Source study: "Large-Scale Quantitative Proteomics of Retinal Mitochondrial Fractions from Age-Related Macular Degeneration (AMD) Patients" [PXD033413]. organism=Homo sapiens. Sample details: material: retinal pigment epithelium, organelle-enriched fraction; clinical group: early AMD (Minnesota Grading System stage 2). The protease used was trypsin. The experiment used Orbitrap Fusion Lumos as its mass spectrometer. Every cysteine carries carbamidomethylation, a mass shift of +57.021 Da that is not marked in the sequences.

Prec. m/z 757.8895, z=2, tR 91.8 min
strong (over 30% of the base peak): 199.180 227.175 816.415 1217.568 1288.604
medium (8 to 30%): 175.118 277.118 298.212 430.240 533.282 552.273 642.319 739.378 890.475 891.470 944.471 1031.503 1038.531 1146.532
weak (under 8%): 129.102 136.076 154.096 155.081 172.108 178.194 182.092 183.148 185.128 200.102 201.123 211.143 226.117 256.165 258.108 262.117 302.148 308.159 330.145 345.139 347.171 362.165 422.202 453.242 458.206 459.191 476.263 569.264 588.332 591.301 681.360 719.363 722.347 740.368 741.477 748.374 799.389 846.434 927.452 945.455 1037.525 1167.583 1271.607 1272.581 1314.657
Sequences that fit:
  LLAADSQPWGGPFR (99%)
Mods: none
Elemental formula: C70H103N19O19
Monoisotopic mass: 1513.7678 Da
Mass error: -2.2 ppm
Cleavages seen: 10 of 13
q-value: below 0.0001
Protein match: Protein crumbs homolog 2 (CRB2, Q5IJ48)
Residues: 751-764
Species: Homo sapiens
Observed mass: 1513.764 Da
Stretches of unproven order: G11-F13
Peak annotations: 175.118 y1; 476.263 y4; 533.282 y5; 719.363 y6; 816.415 y7; 944.471 y8; 1031.503 y9; 1146.532 y10; 1217.568 y11; 1288.604 y12; 227.175 b2; 298.212 b3; 799.389 y7-17; 927.452 y8-17; 681.360 b7-18; 199.180 a2; 155.081 GP internal; 185.128 LA internal; 226.117 QP internal; 256.165 LAA internal; 258.108 AAD internal; 302.148 GPF internal; 345.139 AADS internal